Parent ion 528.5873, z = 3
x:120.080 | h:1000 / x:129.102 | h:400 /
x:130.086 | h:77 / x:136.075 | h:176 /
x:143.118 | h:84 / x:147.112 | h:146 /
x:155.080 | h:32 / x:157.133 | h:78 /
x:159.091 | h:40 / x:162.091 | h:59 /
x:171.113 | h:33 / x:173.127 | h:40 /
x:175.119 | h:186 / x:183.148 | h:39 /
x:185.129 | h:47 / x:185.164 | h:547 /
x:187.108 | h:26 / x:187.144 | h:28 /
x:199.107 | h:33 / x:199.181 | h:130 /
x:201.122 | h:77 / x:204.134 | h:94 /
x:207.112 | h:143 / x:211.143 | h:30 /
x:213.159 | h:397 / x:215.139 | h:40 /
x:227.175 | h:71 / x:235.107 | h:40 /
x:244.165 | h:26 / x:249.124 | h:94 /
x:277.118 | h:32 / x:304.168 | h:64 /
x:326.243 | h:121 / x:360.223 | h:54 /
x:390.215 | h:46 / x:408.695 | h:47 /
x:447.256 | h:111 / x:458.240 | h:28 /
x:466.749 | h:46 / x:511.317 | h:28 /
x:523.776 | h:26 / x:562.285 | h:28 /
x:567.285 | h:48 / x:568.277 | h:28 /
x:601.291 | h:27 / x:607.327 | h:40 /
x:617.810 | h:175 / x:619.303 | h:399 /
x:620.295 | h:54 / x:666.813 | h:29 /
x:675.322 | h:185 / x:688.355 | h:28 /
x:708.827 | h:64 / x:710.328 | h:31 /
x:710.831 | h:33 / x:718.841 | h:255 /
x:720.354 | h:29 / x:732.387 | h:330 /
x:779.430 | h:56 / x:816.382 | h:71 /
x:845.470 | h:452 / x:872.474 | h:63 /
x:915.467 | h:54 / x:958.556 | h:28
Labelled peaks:
* 175.119 = y1 +R
* 607.327 = y4 +RFE
* 304.168 = y4^2
* 466.749 = y7^2 +PID
* 523.776 = y8^2 +N
* 567.285 = y9^2 +S
* 617.810 = y10^2 +T
* 675.322 = y11^2 +D
* 718.841 = y12^2 +S
* 235.107 = b2 +FS
* 915.467 = y7-17
* 458.240 = y7-17^2
* 666.813 = y11-17^2
* 710.328 = y12-17^2
* 207.112 = a2
* 120.080 = imm. F
* 710.831 = y12-17^2+i
Possible sequences:
  FSDTSNPIDRFER - 0.99
Calculated monoisotopic mass: 1582.7376 Da | Matched intensity: 33% | Precursor neutral mass: 1582.740 Da

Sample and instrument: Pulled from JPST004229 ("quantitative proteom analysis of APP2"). The sample comes from Arabidopsis thaliana. The proteins had been digested by trypsin. For these measurements the instrument was Orbitrap Exploris 480 and fragmentation was done by HCD.